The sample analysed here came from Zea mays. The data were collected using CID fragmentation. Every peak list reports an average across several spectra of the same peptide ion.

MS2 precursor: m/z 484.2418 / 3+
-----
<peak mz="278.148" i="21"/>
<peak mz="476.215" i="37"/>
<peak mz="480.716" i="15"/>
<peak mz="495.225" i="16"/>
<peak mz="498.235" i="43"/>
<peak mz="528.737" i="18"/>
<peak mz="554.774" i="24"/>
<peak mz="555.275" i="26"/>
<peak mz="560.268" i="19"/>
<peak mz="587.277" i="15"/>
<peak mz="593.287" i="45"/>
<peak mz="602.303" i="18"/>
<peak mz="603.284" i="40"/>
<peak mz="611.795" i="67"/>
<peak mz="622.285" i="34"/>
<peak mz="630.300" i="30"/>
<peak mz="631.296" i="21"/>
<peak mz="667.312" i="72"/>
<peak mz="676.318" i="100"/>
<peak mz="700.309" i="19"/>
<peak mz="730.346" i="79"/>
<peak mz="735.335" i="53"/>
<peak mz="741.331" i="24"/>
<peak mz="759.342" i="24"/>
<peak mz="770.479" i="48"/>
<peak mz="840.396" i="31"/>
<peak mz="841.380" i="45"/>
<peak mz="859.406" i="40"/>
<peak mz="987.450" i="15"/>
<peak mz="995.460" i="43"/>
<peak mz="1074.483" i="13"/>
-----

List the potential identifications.
1) VENLHQHVESMK (99%)

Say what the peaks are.
278.148: y2
730.346: y6
995.460: y8
498.235: y8++
554.774: y9++
611.795: y10++
676.318: y11++
587.277: b10++
476.215: y4-H2O
603.284: y10-NH3++
667.312: y11-H2O++
840.396: b7-H2O
841.380: b7-NH3
555.275: y9++ 13C

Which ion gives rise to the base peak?
m/z 676.318 corresponds to y11++, i.e. the last 11 residues (ENLHQHVESMK), charge 2+.

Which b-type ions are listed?
b10.

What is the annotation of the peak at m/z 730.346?
The peak at m/z 730.346 comes from y6, that is, the last 6 residues (HVESMK), charge 1+.